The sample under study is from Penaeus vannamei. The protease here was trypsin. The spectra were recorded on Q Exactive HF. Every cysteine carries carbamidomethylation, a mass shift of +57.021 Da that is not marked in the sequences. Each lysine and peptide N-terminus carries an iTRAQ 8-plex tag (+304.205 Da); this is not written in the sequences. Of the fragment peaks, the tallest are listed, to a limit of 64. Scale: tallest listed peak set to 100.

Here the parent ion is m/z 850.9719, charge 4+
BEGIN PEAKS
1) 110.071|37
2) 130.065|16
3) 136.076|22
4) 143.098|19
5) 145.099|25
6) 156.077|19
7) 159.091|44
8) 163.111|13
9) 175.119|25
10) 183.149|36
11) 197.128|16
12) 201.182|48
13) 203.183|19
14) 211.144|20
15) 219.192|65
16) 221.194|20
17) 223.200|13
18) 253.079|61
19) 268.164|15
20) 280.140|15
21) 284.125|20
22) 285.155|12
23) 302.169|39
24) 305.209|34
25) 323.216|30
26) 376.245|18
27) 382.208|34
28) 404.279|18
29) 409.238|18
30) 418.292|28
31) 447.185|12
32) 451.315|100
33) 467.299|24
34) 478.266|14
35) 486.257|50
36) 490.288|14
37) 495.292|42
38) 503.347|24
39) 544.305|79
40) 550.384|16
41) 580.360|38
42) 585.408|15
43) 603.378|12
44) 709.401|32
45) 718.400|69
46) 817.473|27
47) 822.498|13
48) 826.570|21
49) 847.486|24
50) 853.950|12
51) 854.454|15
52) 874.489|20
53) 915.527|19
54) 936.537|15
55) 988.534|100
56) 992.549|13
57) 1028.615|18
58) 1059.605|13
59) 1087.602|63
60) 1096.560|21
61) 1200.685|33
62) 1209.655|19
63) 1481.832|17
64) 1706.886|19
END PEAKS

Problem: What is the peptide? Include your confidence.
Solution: ANLDVGNVIPIGNLPEGTIICNLEEK
Posterior probability: 99%

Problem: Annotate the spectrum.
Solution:
268.164,int(PIG)
284.125,int(PEG)
285.155,int(IGN)
376.245,b1
382.208,int(PIGN)
451.315,y1
490.288,b2
495.292,int(PIGNL)
580.360,y2
603.378,b3
709.401,y3
718.400,b4
817.473,b5
822.498,y4
853.950,y12++
854.454,y12++ M+1
874.489,b6
936.537,y5
988.534,b7
1059.605,a8
1087.602,b8
1096.560,y6
1200.685,b9
1209.655,y7
1706.886,y12

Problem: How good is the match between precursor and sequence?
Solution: The computed m/z is 850.9706; the error is therefore +1.5 ppm.

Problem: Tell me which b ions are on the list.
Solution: b1, b2, b3, b4, b5, b6, b7, b8 and b9.

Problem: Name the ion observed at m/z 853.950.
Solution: m/z 853.950 is assigned as y12++, that is, the last 12 residues (PEGTIICNLEEK), charge 2+.